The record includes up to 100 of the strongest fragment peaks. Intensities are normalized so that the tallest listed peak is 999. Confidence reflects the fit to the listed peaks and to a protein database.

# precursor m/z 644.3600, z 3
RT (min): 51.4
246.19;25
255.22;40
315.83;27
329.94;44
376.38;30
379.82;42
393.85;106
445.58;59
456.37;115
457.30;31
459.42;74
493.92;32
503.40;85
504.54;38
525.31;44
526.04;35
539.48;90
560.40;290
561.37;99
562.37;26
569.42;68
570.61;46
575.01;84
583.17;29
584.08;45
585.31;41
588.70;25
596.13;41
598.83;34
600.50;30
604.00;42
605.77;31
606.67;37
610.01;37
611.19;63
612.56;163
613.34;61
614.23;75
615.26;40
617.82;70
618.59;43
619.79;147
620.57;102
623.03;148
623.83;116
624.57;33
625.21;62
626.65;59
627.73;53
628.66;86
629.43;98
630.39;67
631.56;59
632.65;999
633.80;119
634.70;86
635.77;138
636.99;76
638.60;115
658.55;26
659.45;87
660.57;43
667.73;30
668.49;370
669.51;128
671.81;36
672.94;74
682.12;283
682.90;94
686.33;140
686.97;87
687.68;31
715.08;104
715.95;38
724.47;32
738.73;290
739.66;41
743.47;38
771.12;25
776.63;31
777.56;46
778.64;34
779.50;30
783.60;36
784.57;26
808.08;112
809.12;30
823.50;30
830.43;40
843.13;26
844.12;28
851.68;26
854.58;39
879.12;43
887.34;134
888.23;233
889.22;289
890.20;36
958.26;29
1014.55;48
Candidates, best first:
1. [+229.1629]-K[+229.1629]AQMC[+57.0215]ADVLPSPR (0.99)
Molecular formula: C77[13C]8H145N21[15N]2O23S2; Calculated monoisotopic mass: 1930.0534 Da; Error: +2.5 ppm; Explained intensity: 33%; Protein match: DNA topoisomerase 2-alpha (Top2a, Q01320); Residues: 1201-1213; Order not fixed by the main ion series: K1-A2, P10-R13
Labelled peaks:
456.37: y4
569.42: y5
668.49: y6
854.58: y8
1014.55: y9
658.55: b2
393.85: b3(2+)
539.48: b5(2+)
575.01: b6(2+)
632.65: b7(2+)
682.12: b8(2+)
738.73: b9(2+)
638.60: precursor-H2O(3+)
457.30: y4 13C
669.51: y6 13C

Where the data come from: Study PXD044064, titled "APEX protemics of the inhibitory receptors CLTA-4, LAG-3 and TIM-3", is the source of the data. The sample was prepared from Mus musculus. The sample: strain: CL4 TCR transgenic BALB/c; material: CD8+ cytotoxic T cells; medium: IL-2 medium; extract: streptavidin pull-down of APEX2 biotinylated proteins. Proteolysis was carried out with trypsin. The fragmentation method was CID, and the measurements were made on Orbitrap Fusion. Expect fragment mass errors of up to 0.5 m/z.